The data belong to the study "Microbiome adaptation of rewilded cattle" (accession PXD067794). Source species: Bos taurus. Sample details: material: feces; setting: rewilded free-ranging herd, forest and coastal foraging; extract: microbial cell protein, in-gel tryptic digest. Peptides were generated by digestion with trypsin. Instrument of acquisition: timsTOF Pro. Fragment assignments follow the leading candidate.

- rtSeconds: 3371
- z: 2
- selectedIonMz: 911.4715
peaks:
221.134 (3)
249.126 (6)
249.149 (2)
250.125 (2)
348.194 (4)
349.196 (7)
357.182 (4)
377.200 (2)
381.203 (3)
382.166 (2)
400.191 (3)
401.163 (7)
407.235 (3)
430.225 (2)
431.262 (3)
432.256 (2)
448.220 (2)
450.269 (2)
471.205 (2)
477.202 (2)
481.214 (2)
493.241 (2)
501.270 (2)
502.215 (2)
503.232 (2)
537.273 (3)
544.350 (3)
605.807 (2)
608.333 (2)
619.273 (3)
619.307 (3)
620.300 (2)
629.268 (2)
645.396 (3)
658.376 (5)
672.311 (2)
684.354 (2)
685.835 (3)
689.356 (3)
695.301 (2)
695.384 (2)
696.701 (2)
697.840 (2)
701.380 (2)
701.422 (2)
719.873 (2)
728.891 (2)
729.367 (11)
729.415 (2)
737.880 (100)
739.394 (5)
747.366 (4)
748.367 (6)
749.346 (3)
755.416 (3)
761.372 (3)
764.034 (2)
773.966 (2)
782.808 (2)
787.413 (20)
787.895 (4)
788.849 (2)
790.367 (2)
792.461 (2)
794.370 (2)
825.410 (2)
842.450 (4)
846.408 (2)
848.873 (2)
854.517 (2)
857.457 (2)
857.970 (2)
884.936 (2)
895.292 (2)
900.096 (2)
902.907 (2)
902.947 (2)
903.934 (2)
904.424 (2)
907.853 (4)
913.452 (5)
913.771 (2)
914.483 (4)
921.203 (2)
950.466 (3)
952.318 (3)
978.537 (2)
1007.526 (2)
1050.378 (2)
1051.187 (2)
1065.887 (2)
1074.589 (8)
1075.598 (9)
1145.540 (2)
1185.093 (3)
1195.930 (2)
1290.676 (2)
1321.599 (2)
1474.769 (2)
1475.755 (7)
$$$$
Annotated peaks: 431.262: y4 | 544.350: y5 | 645.396: y6 | 792.461: y7 | 978.537: y9 | 1075.598: y10 | 1290.676: y12 | 689.356: y13 2+ | 1474.769: y14 | 737.880: y14 2+ | 787.413: y15 2+ | 249.126: b2 | 348.194: b3 | 619.307: b6 | 747.366: b7 | 729.367: b7-H2O | 902.947: precursor-NH3 2+
Hits:
1) TFVPSSQPGQ[Deamidated]FTLGNIK - 95%
Molecular formula: C83H128N20O26
Calculated mass: 1820.9309 Da
Backbone bonds with an ion: 11 of 16
Observed mass: 1820.928 Da
Residues whose order the peaks leave open: T1-F2, G9-Q10, G14-K17